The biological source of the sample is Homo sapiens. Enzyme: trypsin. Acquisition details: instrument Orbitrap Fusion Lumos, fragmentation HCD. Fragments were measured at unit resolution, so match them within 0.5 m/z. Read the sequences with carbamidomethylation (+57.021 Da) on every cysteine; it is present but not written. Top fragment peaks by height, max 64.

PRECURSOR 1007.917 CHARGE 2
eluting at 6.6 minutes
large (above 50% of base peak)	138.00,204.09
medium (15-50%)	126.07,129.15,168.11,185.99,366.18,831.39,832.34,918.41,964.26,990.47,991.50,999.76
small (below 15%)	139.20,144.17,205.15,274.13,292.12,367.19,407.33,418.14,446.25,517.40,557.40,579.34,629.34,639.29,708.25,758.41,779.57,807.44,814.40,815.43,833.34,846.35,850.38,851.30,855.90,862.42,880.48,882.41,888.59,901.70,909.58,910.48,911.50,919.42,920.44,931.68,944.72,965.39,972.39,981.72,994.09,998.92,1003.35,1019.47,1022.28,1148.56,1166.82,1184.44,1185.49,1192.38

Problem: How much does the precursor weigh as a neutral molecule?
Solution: 2013.819 Da = 2 × (m/z − 1.00728).

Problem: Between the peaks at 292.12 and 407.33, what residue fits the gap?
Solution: gap=115.21; residue=aspartate (D); residue mass=115.03

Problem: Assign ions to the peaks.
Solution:
204.09 → y2
999.76 → prec-NH3^2+
129.15 → y1-H2O
831.39 → y7
918.41 → y8
998.92 → prec-H2O^2+
579.34 → b5
1184.44 → b10
446.25 → y4 or b4-H2O
274.13 → b2-H2O
1148.56 → y10
919.42 → y8 M+1
407.33 → b3
850.38 → b7-NH3
1019.47 → y9
814.40 → y7-NH3
292.12 → b2
862.42 → y15^2+
557.40 → y5-NH3
1185.49 → b10 M+1

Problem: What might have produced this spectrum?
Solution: YKDGDQCETSPCQNQGK (99%)

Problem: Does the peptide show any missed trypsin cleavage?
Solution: 1, located after K2.

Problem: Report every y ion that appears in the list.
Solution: y2, y7, y8, y9, y10 and y15.

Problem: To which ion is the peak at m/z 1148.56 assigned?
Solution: m/z 1148.56 represents y10, namely the last 10 residues (ETSPCQNQGK), charge 1+.

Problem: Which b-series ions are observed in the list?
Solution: b2, b3, b5 and b10.